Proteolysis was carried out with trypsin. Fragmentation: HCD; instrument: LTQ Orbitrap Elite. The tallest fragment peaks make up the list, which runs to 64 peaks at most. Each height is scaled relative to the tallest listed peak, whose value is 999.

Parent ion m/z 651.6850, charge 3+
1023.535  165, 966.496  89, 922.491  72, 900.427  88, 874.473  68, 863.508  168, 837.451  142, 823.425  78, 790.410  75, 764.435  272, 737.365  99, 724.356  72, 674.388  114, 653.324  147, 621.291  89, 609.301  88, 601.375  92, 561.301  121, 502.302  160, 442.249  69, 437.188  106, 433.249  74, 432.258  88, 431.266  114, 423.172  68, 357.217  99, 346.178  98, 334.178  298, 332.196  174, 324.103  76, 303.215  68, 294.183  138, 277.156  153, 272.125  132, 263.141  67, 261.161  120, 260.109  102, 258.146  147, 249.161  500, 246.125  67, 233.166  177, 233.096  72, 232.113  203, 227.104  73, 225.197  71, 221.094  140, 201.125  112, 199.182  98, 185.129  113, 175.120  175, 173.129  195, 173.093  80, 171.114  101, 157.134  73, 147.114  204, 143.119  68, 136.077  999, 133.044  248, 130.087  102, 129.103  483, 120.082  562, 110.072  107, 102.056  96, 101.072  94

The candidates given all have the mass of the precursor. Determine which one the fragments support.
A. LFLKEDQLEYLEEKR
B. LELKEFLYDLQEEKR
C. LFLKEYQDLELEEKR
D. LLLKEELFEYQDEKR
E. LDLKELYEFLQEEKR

Select A (LFLKEDQLEYLEEKR). Matching b and y ions: 10 for A, 4 for B, 8 for C, 3 for D and 4 for E.

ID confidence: 0.99
Peak annotations:
ion	m/z
y1+	175.12
y2+	303.22
y3+	432.26
y4+	561.30
y5+	674.39
y6+	837.45
y7+	966.50
y12++	790.41
b2+	261.16
b7+	874.47
y10-NH3++	653.32
a2+	233.17
imm Q	101.07
imm E	102.06
imm F	120.08
imm Y	136.08
Another precursor seems to contribute: LYC[Carbamidomethyl]VYVAVGQK, 2+, precursor 650.34. Ions: y1+ 147.11, b2+ 277.16, y3+ 332.20, y4+ 431.27, b3+ 437.19, y5+ 502.30, y6+ 601.38, y7+ 764.44, y8+ 863.51, y9+ 1023.54